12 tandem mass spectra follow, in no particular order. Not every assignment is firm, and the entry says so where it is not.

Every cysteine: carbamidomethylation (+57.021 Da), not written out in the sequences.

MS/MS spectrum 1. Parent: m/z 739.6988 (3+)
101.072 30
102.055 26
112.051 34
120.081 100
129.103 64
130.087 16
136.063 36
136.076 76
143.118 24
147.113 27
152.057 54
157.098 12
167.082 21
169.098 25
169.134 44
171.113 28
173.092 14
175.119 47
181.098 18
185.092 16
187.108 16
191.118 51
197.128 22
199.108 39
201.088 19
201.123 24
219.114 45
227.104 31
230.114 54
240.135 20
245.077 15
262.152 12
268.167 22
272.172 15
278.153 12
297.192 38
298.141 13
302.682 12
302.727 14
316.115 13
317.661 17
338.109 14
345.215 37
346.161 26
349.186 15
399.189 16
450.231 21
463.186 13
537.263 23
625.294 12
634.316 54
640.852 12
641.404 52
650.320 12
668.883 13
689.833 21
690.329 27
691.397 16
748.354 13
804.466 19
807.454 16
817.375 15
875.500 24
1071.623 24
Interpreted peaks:
147.113 y1
345.215 y3
641.404 y6
804.466 y7
875.500 y8
1071.623 y10
171.113 b2
338.109 b3
129.103 y1-H2O
130.087 y1-NH3
240.135 b3-H3PO4
650.320 b7-H3PO4
143.118 a2
268.167 int(PVA)
297.192 int(PAK)
298.141 int(AEP)
399.189 int(EPTA)
102.055 Imm-E
136.076 Imm-Y
Possible identities:
- AVS[Phospho]PSPEPTAEPVAYPAKPTK 75%
- AVSPS[Phospho]PEPTAEPVAYPAKPTK 10%

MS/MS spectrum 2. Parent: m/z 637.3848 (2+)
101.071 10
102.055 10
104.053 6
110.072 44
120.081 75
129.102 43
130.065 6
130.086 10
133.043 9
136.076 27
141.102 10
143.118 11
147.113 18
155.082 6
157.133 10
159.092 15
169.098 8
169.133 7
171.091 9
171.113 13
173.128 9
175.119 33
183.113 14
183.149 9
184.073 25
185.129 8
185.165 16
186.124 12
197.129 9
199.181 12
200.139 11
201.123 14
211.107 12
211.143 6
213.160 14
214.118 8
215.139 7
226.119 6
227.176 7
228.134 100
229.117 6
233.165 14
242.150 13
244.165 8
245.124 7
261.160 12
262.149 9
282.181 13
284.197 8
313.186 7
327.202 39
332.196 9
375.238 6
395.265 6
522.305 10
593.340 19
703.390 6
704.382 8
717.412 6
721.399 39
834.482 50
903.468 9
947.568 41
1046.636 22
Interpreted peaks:
175.119 y1
262.149 y2
375.238 y3
522.305 y4
593.340 y5
721.399 y6
834.482 y7
947.568 y8
1046.636 y9
228.134 b2
327.202 b3
245.124 y2-NH3
703.390 y6-H2O
211.107 b2-NH3
200.139 a2
173.128 int(IS-CO)
183.113 int(IS-H2O)
185.165 int(VL-CO)
186.124 int(NV-CO)
199.181 int(LL-CO)
201.123 int(IS)
213.160 int(VL)
214.118 int(NV)
227.176 int(LL)
233.165 int(FI-CO)
242.150 int(LQ)
261.160 int(FI)
313.186 int(LQA)
332.196 int(AFI)
101.071 Imm-Q
120.081 Imm-F
Possible identities:
- INVLLQAFISR 99%
Explained intensity: 62%; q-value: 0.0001

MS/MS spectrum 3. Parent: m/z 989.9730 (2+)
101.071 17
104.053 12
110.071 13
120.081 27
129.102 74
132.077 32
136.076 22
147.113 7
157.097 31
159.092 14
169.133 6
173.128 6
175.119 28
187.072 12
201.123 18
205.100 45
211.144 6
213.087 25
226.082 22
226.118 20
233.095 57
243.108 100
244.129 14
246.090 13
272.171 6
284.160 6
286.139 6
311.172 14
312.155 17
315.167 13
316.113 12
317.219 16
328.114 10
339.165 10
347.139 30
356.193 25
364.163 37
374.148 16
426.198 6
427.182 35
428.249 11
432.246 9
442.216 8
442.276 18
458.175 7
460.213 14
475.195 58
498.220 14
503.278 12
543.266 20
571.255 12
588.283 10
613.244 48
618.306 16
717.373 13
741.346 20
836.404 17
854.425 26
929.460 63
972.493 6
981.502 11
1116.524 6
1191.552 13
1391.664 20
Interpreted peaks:
317.219 y3
432.246 y4
503.278 y5
618.306 y6
717.373 y7
929.460 y9
1191.552 y11
1391.664 y13
233.095 b2
347.139 b3
475.195 b4
588.283 b5
458.175 b4-NH3
571.255 b5-NH3
205.100 a2
286.139 int(VDA)
312.155 int(PDV)
315.167 int(ADK)
328.114 int(DPD)
356.193 int(NQI)
374.148 int(MNQ)
427.182 int(DPDV)
428.249 int(ADKL)
498.220 int(PDVDA)
613.244 int(PDVDAD)
101.071 Imm-Q
104.053 Imm-M
120.081 Imm-F
Possible identities:
- TMNQISIFDPDVDADKLG 99%
Explained intensity: 47%; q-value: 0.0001

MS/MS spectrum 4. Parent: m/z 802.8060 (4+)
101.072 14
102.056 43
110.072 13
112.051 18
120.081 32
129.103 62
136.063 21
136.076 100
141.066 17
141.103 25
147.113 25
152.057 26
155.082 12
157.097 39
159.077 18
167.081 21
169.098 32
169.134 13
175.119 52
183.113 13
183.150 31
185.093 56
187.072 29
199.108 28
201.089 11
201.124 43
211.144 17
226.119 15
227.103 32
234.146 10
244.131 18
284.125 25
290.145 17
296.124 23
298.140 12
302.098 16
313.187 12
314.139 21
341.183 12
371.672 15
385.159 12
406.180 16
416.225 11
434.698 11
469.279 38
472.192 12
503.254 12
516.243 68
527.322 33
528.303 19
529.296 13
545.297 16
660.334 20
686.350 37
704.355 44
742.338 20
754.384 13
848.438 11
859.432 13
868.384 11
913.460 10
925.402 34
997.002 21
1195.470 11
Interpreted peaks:
175.119 y1
290.145 y2
516.243 y4
742.338 y6
371.672 y6(2+)
187.072 b2
302.098 b3
314.139 y5-H2O(2+)
406.180 y7-H3PO4(2+)
868.384 y8-H3PO4
434.698 y8-H3PO4(2+)
925.402 y9-H3PO4
159.077 a2
102.056 Imm-E
120.081 Imm-F
136.076 Imm-Y
Possible identities:
- ADDGEEEGEERLEFDDEGYGGS[Phospho]PEPEDR 90%
Explained intensity: 32%

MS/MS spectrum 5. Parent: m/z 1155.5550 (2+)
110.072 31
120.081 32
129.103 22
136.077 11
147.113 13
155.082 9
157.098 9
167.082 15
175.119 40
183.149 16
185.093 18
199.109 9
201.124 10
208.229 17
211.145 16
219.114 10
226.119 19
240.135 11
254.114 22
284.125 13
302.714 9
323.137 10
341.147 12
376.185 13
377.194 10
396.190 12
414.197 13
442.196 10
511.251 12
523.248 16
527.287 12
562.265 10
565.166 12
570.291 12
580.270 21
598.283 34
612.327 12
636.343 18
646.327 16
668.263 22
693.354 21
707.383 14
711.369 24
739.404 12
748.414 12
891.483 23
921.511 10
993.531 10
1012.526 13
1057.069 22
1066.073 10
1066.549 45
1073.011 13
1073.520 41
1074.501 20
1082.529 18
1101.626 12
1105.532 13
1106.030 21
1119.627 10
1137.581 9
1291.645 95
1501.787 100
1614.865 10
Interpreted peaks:
175.119 y1
1066.549 y9
1137.581 y10
1291.645 y12
646.327 y12(2+)
1501.787 y14
1614.865 y15
167.082 b2-H3PO4
254.114 b3-H3PO4
341.147 b4-H3PO4
565.166 b6-H2O
598.283 b7-H3PO4
711.369 b8-H3PO4
921.511 b10-H3PO4
226.119 int(PGA)
136.077 Imm-Y
Possible identities:
- S[Phospho]PSSSGLLPLPGAPSSSWALYR 60%
- SPS[Phospho]SSGLLPLPGAPSSSWALYR 15%
- SPSS[Phospho]SGLLPLPGAPSSSWALYR 10%
- SPSSS[Phospho]GLLPLPGAPSSSWALYR 5%

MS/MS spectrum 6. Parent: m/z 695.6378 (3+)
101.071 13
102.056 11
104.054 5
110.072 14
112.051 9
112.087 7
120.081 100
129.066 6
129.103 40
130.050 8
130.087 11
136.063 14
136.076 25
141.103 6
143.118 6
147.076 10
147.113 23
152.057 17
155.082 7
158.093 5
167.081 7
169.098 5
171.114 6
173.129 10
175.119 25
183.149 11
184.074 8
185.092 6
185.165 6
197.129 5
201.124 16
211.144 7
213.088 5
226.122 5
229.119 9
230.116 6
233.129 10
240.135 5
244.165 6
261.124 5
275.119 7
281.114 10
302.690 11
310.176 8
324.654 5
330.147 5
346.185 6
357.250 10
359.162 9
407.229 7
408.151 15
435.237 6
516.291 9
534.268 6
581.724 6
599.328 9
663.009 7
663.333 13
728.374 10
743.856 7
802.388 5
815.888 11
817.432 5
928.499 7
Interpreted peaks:
175.119 y1
346.185 y3
516.291 y5
663.333 y6
158.093 y1-NH3
599.328 y6-CH4SO
275.119 b4-H3PO4(2+)
324.654 b5-H3PO4(2+)
408.151 b6-H2O(2+)
581.724 b9-H2O(2+)
102.056 Imm-E
104.054 Imm-M
112.087 Imm-R-NH3
136.076 Imm-Y
Possible identities:
- RRS[Phospho]S[Phospho]VSPYSLEM[Oxidation]GLGNR 40%
- RRSSVS[Phospho]PY[Phospho]SLEM[Oxidation]GLGNR 10%
- RRS[Phospho]SVS[Phospho]PYSLEM[Oxidation]GLGNR 10%
- RRSS[Phospho]VS[Phospho]PYSLEM[Oxidation]GLGNR 10%
- none of these 30%

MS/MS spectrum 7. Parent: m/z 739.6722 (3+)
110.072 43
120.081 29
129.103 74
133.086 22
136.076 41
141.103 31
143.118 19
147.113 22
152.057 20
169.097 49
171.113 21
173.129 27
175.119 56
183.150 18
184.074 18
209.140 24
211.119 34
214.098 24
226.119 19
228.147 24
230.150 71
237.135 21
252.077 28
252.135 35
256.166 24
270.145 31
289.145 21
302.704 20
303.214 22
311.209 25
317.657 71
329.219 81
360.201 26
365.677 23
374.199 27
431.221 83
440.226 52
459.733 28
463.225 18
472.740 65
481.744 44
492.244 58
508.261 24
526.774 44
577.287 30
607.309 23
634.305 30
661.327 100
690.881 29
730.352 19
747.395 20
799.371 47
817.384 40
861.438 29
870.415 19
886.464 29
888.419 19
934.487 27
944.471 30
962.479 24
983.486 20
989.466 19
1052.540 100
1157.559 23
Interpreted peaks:
175.119 y1
463.225 y4
661.327 y6
228.147 b2
440.226 b4
577.287 b5
289.145 b5(2+)
634.305 b6
317.657 b6(2+)
747.395 b7
374.199 b7(2+)
861.438 b8
431.221 b8(2+)
962.479 b9
481.744 b9(2+)
365.677 y7-H3PO4(2+)
817.384 y8-H3PO4
888.419 y9-H3PO4
989.466 y10-H3PO4
1157.559 y12-H3PO4
211.119 b2-NH3
944.471 b9-H2O
472.740 b9-H2O(2+)
607.309 b12-H2O(2+)
934.487 a9
141.103 int(PA-CO)
143.118 int(GL-CO)
169.097 int(PA)
171.113 int(GL)
252.135 int(TPA-H2O)
270.145 int(TPA)
110.072 Imm-H
Possible identities:
- ARPDHGLNTPATASS[Phospho]PTSNSR 98%
Explained intensity: 52%

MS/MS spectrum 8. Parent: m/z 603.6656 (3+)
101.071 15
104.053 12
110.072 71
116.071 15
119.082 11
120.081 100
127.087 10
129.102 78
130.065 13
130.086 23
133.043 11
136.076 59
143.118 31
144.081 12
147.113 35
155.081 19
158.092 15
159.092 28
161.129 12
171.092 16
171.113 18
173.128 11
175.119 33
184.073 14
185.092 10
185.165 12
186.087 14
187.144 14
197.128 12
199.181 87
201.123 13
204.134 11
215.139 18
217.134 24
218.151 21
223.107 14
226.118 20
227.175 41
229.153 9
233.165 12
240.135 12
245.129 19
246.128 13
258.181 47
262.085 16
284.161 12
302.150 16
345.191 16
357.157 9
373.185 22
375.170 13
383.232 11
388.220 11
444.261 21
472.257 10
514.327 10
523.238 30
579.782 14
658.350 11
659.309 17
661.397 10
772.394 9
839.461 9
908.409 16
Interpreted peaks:
147.113 y1
218.151 y2
839.461 y7
227.175 b2
129.102 y1-H2O
130.086 y1-NH3
201.123 y2-NH3
199.181 a2
357.157 int(ITC-H2O)
375.170 int(ITC)
101.071 Imm-Q
110.072 Imm-H
133.043 Imm-C(cam)
159.092 Imm-W
Possible identities:
- LLITCLQQAHNWIAK 90%
Explained intensity: 33%; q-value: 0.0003

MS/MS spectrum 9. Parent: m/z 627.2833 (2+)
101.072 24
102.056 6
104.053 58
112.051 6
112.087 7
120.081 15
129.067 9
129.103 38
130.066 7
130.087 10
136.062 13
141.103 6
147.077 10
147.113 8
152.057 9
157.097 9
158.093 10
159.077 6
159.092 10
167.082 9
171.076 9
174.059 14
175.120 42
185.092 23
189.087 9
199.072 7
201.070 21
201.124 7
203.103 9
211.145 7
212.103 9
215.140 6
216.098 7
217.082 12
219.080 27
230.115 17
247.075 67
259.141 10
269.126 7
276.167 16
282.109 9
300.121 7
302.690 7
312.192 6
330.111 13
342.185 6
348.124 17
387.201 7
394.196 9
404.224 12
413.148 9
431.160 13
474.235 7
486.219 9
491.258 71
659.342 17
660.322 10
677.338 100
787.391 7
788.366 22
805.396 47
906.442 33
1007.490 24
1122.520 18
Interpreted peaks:
175.120 y1
276.167 y2
404.224 y3
491.258 y4
677.338 y5
805.396 y6
906.442 y7
1007.490 y8
1122.520 y9
247.075 b2
348.124 b3
158.093 y1-NH3
259.141 y2-NH3
387.201 y3-NH3
474.235 y4-NH3
787.391 y6-H2O
788.366 y6-NH3
394.196 y6-H2O(2+)
330.111 b3-H2O
431.160 b4-H2O
219.080 a2
185.092 int(TT-H2O)
189.087 int(DT-CO)
199.072 int(DT-H2O)
203.103 int(TT)
212.103 int(TQ-H2O)
216.098 int(SQ)
217.082 int(DT)
230.115 int(TQ)
101.072 Imm-Q
104.053 Imm-M
112.087 Imm-R-NH3
159.092 Imm-W
Possible identities:
- MDTTQWSQTR 99%
Explained intensity: 71%; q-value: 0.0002

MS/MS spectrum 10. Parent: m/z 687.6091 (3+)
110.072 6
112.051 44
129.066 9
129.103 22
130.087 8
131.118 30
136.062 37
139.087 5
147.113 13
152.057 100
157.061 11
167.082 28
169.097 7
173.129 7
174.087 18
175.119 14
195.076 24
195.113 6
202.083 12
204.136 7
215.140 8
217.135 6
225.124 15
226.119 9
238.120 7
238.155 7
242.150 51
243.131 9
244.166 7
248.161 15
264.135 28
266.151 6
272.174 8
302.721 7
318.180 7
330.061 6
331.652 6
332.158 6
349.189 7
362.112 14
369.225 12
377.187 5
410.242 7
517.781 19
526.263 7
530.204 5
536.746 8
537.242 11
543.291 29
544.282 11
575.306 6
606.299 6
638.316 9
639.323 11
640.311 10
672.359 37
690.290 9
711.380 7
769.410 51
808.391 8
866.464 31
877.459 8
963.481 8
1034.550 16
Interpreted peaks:
147.113 y1
204.136 y2
318.180 y3
543.291 y5
711.380 y7
536.746 y10(2+)
202.083 b2
129.103 y1-H2O
130.087 y1-NH3
526.263 y5-NH3
877.459 y9-H3PO4
174.087 a2
Possible identities:
- NSPFSM[Oxidation]AS[Phospho]APPS[Phospho]PAPQNGK 60%
- NSPFS[Phospho]M[Oxidation]ASAPPS[Phospho]PAPQNGK 20%
- none of these 20%

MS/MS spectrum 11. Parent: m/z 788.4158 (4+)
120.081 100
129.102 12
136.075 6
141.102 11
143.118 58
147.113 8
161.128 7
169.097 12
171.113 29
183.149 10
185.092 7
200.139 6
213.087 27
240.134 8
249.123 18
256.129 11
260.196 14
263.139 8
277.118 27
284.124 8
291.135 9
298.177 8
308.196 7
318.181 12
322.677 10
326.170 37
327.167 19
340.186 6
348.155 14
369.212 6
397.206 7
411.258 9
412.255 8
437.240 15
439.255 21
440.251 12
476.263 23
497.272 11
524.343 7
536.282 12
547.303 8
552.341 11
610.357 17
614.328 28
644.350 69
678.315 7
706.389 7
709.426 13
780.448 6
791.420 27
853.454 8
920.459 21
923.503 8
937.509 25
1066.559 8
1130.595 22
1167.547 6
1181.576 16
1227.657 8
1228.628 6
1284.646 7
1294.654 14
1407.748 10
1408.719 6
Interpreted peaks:
476.263 y4
547.303 y5
644.350 y6
322.677 y6(2+)
791.420 y7
920.459 y8
1130.595 y10
1227.657 y11
614.328 y11(2+)
185.092 b2
256.129 b3
327.167 b4
440.251 b5
497.272 b6
610.357 b7
709.426 b8
412.255 a5
141.102 int(PA-CO)
143.118 int(LG-CO)
169.097 int(PA)
171.113 int(LG)
240.134 int(PAA)
249.123 int(EF-CO)
277.118 int(EF)
308.196 int(PPI)
340.186 int(PIE)
437.240 int(PPIE)
120.081 Imm-F
Possible identities:
- SPAALGIVAQSSNTGVNIDAGPPIEFPAPFGR 90%
Explained intensity: 60%; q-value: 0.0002

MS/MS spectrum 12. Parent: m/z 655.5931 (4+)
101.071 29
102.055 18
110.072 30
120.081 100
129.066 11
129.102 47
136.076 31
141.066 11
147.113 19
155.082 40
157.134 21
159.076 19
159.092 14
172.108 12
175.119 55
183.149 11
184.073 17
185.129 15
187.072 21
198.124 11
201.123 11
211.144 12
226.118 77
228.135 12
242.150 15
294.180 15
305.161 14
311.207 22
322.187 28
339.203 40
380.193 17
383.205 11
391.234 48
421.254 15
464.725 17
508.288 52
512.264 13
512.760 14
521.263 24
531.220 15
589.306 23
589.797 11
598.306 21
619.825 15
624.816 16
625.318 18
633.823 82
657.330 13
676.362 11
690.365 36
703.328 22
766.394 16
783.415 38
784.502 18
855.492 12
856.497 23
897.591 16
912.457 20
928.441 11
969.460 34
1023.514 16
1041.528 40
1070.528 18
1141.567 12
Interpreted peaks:
175.119 y1
322.187 y2
421.254 y3
508.288 y4
783.415 y6
912.457 y7
1070.528 y9
1141.567 y10
380.193 b3
703.328 b5
928.441 b7
464.725 b7(2+)
1041.528 b8
521.263 b8(2+)
598.306 b10(2+)
633.823 b11(2+)
690.365 b12(2+)
305.161 y2-NH3
766.394 y6-NH3
383.205 y6-H2O(2+)
1023.514 b8-H2O
512.264 b8-H2O(2+)
589.797 b10-NH3(2+)
624.816 b11-H2O(2+)
102.055 a1
129.066 int(GA)
141.066 int(TG-H2O)
155.082 int(PG)
157.134 int(AL-CO)
159.076 int(TG)
183.149 int(IP-CO)
185.129 int(AL)
187.072 int(GE)
198.124 int(PQ-CO)
211.144 int(IP)
226.118 int(PQ)
242.150 int(QI)
339.203 int(PQI)
101.071 Imm-Q
110.072 Imm-H
120.081 Imm-F
159.092 Imm-W
625.318 b11-H2O(2+) iso1
Possible identities:
- ELHWHPQIPGALVATGEQFSVFR 99%
Explained intensity: 72%; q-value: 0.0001

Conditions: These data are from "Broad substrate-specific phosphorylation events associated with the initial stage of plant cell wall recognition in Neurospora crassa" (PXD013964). The sample comes from Neurospora crassa. Digestion was done with trypsin. The mass spectrometer used for acquisition was Q Exactive.